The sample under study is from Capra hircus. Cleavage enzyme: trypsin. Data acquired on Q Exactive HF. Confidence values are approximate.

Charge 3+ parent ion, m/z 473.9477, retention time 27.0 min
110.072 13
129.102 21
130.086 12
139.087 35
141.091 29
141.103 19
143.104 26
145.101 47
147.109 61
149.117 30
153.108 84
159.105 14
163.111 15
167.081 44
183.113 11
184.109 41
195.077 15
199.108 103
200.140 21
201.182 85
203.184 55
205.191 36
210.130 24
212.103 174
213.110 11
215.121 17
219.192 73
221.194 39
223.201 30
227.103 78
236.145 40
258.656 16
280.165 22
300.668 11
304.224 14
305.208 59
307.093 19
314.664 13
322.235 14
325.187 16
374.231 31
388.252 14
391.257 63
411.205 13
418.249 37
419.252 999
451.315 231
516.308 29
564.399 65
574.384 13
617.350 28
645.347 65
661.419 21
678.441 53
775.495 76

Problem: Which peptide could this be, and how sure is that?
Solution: (itraq8)-NPEPNIK(itraq8)
ID confidence: near certain, 99%

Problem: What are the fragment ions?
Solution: y1+ +K(itraq8) (451.315), y2+ +I (564.399), y3+ +N (678.441), y4+ +P (775.495), y4++ (388.252), b1+ +(itraq8)-N (419.252), b2+ +P (516.308), b3+ +E (645.347), y3-NH3+ (661.419), a1+ (391.257), a3+ (617.350), int(PN-CO) (184.109), int(PE-CO) (199.108), int(PN) (212.103), int(PE) (227.103), int(PNI) (325.187), whole tag (305.208)

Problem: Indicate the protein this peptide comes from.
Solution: Microtubule associated protein 1B (MAP1B, A0A452EI94), residues 367 to 373.

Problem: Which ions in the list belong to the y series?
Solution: y1, y2, y3 and y4.

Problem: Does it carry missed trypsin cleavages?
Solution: There are none.

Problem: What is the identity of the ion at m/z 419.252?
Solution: The ion at m/z 419.252 is b1+, corresponding to the first residue (N), charge 1+.